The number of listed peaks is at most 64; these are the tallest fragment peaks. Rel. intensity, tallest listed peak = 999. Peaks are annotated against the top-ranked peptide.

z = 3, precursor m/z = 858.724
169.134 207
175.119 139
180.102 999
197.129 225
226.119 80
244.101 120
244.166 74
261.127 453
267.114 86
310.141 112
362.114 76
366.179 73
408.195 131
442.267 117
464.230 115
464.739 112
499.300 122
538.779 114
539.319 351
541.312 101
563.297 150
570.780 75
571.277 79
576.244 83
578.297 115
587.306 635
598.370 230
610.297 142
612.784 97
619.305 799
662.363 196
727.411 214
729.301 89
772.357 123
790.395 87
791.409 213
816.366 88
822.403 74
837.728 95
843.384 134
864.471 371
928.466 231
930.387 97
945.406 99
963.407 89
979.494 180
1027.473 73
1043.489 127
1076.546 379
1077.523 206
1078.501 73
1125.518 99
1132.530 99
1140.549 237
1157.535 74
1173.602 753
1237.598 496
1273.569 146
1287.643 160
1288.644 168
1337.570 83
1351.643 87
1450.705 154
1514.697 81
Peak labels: y1 +R = 175.12 | y4 +AM(ox)A = 464.23 | y5 +V = 563.30 | y6 +V = 662.36 | y7 +E = 791.41 | y8 +H = 928.47 | y8²⁺ = 464.74 | y9 +D = 1043.49 | y10 +P = 1140.55 | y10²⁺ = 570.78 | y11 +P = 1237.60 | y11²⁺ = 619.31 | y12 +N = 1351.64 | y13 +Y = 1514.70 | y19²⁺ = 1157.54 | b2 +LM(ox) = 261.13 | b3 +F = 408.20 | b10 = 1337.57 | y5-CH4SO = 499.30 | y6-CH4SO = 598.37 | y7-CH4SO = 727.41 | y8-CH4SO = 864.47 | y9-CH4SO = 979.49 | y10-CH4SO = 1076.55 | y10-CH4SO²⁺ = 538.78 | y11-CH4SO = 1173.60 | y11-CH4SO²⁺ = 587.31 | y11-H2O²⁺ = 610.30 | y12-CH4SO = 1287.64 | y13-CH4SO = 1450.71 | y19-CH4SO²⁺ = 1125.52 | b2-CH4SO = 197.13 | b10-CH4SO = 1273.57 | internal PPD = 310.14 | internal SNC(cam) = 362.11 | internal HEV = 366.18 | internal PPDHE = 576.24 | y10²⁺+i = 571.28 | y12-CH4SO+i = 1288.64
Possible identities: {"LM(ox)FSNC(cam)YKYNPPDHEVVAM(ox)AR": "99%"}
Modified residues: oxidation on M2, carbamidomethylation on C6 and oxidation on M19; Calculated mass: 2573.1501 Da; Cleavages seen: 13 of 20; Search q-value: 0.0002

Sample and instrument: Derived from Homo sapiens. Recorded for this sample: strain: HEK293T; material: Myc-BRD4 immunoprecipitate gel band; genotype: overexpression of Myc-BRD4. Digestion protease: trypsin. Spectra were acquired by HCD fragmentation; the instrument was Orbitrap Fusion Lumos.